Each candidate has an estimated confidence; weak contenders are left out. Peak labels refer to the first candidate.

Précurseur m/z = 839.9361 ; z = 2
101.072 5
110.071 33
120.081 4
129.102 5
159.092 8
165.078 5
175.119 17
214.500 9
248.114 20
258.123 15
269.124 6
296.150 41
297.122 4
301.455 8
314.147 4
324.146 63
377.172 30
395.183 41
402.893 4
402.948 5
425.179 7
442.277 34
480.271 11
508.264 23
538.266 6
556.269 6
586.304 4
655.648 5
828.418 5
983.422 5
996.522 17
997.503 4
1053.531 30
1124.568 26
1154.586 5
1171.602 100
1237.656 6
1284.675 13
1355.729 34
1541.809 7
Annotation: y1+ +R at 175.12, y10+ at 1171.60, y10++ at 586.30, y12+ +AI at 1355.73, y13+ +W at 1541.81, b2+ +HW at 324.15, b3+ +A at 395.18, b4+ +I at 508.26, y10-NH3+ at 1154.59, b3-H2O+ at 377.17, a2+ at 296.15, a4+ at 480.27, WA internal at 258.12, Q immonium at 101.07, H immonium at 110.07, W immonium at 159.09
Proposed sequence: HWAIPTTQQLNVDR
ID confidence: very likely, 90%
Modifications: none | Order not shown by the fragments: P5-D13
Probable second peptide in the scan: EGGAQLAGPAAEADPLGR [z=2] - y4+ at 442.28, b6+ at 556.27, y8+ at 828.42, y11+ at 1053.53, y12+ at 1124.57, y13+ at 1237.66

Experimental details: Sample species: Sus scrofa domesticus. The proteins were cleaved with trypsin. Acquisition: HCD on Q Exactive HF.